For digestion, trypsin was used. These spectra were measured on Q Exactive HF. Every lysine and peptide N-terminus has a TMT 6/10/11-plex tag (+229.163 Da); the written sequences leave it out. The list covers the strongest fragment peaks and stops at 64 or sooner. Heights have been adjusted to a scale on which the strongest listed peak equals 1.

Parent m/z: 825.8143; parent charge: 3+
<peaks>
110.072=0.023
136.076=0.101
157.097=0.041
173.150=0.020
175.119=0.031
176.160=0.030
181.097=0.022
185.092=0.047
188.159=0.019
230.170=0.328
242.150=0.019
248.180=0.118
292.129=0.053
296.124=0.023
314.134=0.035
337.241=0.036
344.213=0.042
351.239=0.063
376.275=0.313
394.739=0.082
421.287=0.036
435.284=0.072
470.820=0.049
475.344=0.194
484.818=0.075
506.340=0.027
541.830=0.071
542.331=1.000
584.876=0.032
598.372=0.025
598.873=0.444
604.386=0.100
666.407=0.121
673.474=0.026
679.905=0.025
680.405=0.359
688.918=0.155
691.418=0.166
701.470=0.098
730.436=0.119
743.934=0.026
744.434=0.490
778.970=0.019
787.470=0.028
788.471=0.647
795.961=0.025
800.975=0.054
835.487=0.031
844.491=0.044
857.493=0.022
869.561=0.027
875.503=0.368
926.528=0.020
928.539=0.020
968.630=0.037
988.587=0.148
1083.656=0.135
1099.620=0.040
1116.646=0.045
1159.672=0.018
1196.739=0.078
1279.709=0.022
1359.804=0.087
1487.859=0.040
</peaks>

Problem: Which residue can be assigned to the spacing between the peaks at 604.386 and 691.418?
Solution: Gap 87.032: serine (S), residue mass 87.032.

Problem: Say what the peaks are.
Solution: 136.076 -> Imm-Y, 157.097 -> int SP-CO, 185.092 -> int SP, 230.170 -> tag ion, 242.150 -> int QL, 292.129 -> int YQ, 296.124 -> int PSE-H2O, 314.134 -> int PSE, 344.213 -> b1, 351.239 -> b2^2, 376.275 -> y1, 394.739 -> y5^2, 435.284 -> b4^2, 475.344 -> y2, 484.818 -> b5^2, 542.331 -> b6^2, 598.873 -> b7^2, 604.386 -> y3, 673.474 -> a2, 680.405 -> b8^2, 691.418 -> y4, 701.470 -> b2, 744.434 -> b9^2, 788.471 -> y5, 800.975 -> b10^2, 835.487 -> b11-H2O^2, 844.491 -> b11^2, 857.493 -> y6-H2O, 869.561 -> b4, 875.503 -> y6, 968.630 -> b5, 988.587 -> y7, 1083.656 -> b6, 1099.620 -> y8-NH3, 1116.646 -> y8, 1196.739 -> b7, 1279.709 -> y9, 1359.804 -> b8, 1487.859 -> b9

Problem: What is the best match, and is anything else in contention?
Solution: {"NKPAVDLYQLSPSEVK": "very strong"}